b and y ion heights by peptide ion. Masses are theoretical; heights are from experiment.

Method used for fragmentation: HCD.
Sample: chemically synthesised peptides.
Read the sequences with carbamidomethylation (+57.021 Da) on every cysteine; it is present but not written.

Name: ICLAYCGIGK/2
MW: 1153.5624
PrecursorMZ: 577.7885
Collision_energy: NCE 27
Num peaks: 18
147.113 2 y1
204.134 7 y2
274.122 61 b2
317.218 1 y3
374.240 6 y4
387.206 13 b3
441.231 1 y8^2+
458.243 4 b4
521.246 26 y9^2+
534.270 9 y5
621.307 1 b5
697.334 28 y6
768.371 58 y7
781.337 1 b6
838.359 3 b7
881.455 100 y8
951.443 2 b8
1041.486 29 y9

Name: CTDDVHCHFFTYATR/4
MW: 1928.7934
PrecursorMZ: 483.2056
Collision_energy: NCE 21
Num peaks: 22
175.119 3 y1
255.637 20 y4^2+
262.086 5 b2
276.167 14 y2
306.161 5 y5^2+
347.204 47 y3
391.480 15 b9^3+
440.503 26 b10^3+
474.185 22 b11^3+
480.228 59 y11^3+
492.139 27 b4
510.267 65 y4
513.182 39 b8^2+
556.912 24 y13^3+
586.716 43 b9^2+
590.595 20 y14^3+
601.774 12 y9^2+
611.315 100 y5
660.250 15 b10^2+
670.304 4 y10^2+
710.774 18 b11^2+
758.383 15 y6

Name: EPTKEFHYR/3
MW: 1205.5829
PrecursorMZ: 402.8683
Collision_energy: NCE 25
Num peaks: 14
175.119 29 y1
238.124 60 y3^2+
311.658 82 y4^2+
338.182 100 y2
376.180 14 y5^2+
440.227 30 y6^2+
456.245 2 b4
475.241 67 y3
490.751 65 y7^2+
516.743 6 b8^2+
539.277 15 y8^2+
622.310 16 y4
751.352 23 y5
879.447 2 y6

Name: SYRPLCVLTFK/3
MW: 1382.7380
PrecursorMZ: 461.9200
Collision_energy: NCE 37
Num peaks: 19
147.113 90 y1
204.106 15 b3^2+
251.103 12 b2
252.632 3 b4^2+
254.660 2 y4^2+
294.181 89 y2
309.174 7 b5^2+
389.189 15 b6^2+
395.229 77 y3
407.204 83 b3
504.257 15 b4
508.313 55 y4
567.329 12 y9^2+
607.381 26 y5
617.341 100 b5
648.860 4 y10^2+
767.412 12 y6
777.371 39 b6
876.440 6 b7

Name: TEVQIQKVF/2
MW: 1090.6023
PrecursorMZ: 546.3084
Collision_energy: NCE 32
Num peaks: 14
166.086 30 y1
231.098 100 b2
265.155 7 y2
330.166 16 b3
393.250 20 y3
431.263 3 y7^2+
458.225 18 b4
521.308 11 y4
571.309 15 b5
634.392 14 y5
699.367 10 b6
762.451 42 y6
861.519 14 y7
926.531 9 b8